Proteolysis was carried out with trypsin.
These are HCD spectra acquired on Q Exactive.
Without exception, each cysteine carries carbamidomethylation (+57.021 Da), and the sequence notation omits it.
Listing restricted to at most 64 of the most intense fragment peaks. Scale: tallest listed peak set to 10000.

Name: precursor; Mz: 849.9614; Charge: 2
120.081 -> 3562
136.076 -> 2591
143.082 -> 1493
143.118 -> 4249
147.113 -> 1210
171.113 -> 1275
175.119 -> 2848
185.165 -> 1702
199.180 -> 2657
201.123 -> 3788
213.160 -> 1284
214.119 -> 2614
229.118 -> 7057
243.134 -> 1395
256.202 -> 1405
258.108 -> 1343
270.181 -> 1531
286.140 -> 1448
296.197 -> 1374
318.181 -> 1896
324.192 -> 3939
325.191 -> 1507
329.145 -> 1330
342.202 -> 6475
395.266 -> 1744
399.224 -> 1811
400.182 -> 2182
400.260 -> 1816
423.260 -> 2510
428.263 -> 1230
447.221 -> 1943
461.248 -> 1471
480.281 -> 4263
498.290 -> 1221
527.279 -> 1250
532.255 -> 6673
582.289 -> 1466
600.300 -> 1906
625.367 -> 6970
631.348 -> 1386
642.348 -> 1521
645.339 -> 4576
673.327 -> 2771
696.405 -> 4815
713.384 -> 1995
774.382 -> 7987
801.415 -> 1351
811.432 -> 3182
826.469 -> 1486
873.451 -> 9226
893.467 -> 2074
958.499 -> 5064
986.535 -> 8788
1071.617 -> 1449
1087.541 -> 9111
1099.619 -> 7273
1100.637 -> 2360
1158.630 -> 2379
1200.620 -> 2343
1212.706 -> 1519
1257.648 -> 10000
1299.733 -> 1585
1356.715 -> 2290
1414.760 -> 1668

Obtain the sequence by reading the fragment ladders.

The precursor at m/z 849.9614, charge 2+, has a neutral mass of 1697.908 Da.

Starting from water plus a proton (19.018), the y series reads from the C-terminus:
y1 175.119: +156.101 = R
y? 532.255: +357.136 = a gap that this step does not resolve
y? 645.339: +113.084 = L/I
y? 774.382: +129.043 = E
y? 873.451: +99.069 = V
y? 986.535: +113.084 = L/I
y? 1099.619: +113.084 = L/I
y? 1212.706: +113.087 = L/I
y? 1299.733: +87.027 = S
y? 1414.760: +115.027 = D
Remaining mass between the last y ion and MH+: 284.16 = a gap (could be Q + R, in either order)

b series (read from the N-terminus; start 1.007, a proton):
b2 143.082: +142.075 = possibly A + A
b3 214.119: +71.037 = A
b? 400.182: +186.063 = a gap (could be W, or A + D, or E + G, in either order)
b? 600.300: +200.118 = a gap (could be L/I + S, or T + V, in either order)
b? 713.384: +113.084 = L/I
b? 826.469: +113.085 = L/I

From b 214.119, y 1414.760 and the neutral mass: 71.04 = A

The steps fix [142.075 Da]AADSLLLVEL[357.136 Da]R, where a mass stands for residues that they leave open. I and L are not distinguished.

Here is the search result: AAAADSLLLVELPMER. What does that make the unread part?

Gap 142.075 -> AA (142.074)
Gap 357.136 -> PME (357.136)
The whole peptide comes to 1697.902 Da, against 1697.908 measured.

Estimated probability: 0.99
Explained peaks: 143.082 (b(2)), 175.119 (y(1)), 214.119 (b(3)), 258.108 (int. AAD), 324.192 (int. LVE-18), 329.145 (int. AAAD), 342.202 (int. LVE), 400.182 (b(5)), 532.255 (y(4)), 582.289 (b(7)-18), 600.300 (b(7)), 645.339 (y(5)), 713.384 (b(8)), 774.382 (y(6)), 826.469 (b(9)), 873.451 (y(7)), 986.535 (y(8)), 1099.619 (y(9)), 1212.706 (y(10)), 1299.733 (y(11)), 1414.760 (y(12))